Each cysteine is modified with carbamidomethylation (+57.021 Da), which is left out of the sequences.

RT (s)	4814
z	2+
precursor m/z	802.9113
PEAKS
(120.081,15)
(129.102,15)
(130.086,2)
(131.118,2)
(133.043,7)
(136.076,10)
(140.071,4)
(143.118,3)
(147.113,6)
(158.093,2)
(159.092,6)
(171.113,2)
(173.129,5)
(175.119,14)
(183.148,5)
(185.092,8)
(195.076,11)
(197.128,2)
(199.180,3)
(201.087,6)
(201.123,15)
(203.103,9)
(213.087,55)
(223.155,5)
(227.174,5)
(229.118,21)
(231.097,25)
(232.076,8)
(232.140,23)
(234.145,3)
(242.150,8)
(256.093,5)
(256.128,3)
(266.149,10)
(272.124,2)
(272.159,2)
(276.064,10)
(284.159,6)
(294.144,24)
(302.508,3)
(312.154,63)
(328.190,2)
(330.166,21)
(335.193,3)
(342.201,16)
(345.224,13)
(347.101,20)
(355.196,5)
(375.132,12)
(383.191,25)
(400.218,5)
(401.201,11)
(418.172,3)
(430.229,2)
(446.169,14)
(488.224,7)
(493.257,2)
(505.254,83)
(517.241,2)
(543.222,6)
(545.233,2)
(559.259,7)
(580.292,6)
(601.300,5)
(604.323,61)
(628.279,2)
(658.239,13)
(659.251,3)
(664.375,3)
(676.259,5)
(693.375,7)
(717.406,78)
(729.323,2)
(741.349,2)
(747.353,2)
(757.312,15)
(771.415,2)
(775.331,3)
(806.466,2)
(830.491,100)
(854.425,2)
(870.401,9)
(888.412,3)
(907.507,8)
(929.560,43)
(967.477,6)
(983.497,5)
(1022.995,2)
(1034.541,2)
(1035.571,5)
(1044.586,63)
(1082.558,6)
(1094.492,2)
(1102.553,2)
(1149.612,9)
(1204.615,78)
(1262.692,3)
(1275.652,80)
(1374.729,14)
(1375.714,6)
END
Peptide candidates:
  ETVACDVLLVCIGR, very strong
PTMs: only the fixed ones
Precursor mass error: +1.2 ppm
Source protein: Dihydrolipoyl dehydrogenase (A0A7M7G3F1)
Protein positions: 301-314
Organism: Nasonia vitripennis
Precursor neutral mass: 1603.808 Da
Order taken from the database: E1-T2
Peak labels: y(7) 830.49, y(4) 505.25, y(11) 1275.65, y(6) 717.41, y(10) 1204.62, y(9) 1044.59, b(3)-H2O 312.15, y(5) 604.32, b(2)-H2O 213.09, y(8) 929.56, b(2) 231.10, b(4)-H2O 383.19, y(2) 232.14, b(3) 330.17, ACD internal 347.10, TV internal 201.12, b(7)-H2O 757.31, y(1) 175.12, y(12) 1374.73, VACD internal 446.17, y(3) 345.22, CDV internal 375.13, b(4) 401.20, CD internal 276.06, a(2) 203.10, b(8)-H2O 870.40, AC internal 232.08, immonium C(cam) 133.04, y(4)-NH3 488.22, b(5)-H2O 543.22, b(10)-H2O 1082.56, TV-CO internal 173.13, b(6) 676.26, LL internal 227.17, b(7) 775.33, b(8) 888.41, VA-CO internal 143.12, LL-CO internal 199.18, VA internal 171.11, TVA internal 272.16, y(1)-NH3 158.09

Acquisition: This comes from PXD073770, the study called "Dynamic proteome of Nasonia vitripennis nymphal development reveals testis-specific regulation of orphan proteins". In terms of species, the sample is from Nasonia vitripennis. The proteins were cleaved with trypsin. MS instrument: Q Exactive HF.